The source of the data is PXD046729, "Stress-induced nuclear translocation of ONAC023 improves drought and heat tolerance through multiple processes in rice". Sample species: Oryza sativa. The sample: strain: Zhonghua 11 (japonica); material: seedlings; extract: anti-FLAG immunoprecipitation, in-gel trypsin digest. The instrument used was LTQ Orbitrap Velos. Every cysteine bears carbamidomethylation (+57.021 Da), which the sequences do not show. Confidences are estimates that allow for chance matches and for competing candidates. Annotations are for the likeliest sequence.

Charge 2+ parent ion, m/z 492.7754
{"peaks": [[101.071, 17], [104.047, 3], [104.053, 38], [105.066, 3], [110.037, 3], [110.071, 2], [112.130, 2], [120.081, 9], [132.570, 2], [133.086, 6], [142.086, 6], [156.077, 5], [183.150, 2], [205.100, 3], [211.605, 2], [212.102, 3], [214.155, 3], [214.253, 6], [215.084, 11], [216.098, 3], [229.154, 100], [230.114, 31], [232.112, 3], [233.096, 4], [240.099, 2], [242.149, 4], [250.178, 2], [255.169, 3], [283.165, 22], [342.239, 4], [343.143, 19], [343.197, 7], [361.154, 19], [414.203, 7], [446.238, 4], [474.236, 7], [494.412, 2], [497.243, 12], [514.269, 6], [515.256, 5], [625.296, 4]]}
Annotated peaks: none
Sequence: unassigned
Measured neutral mass: 983.536 Da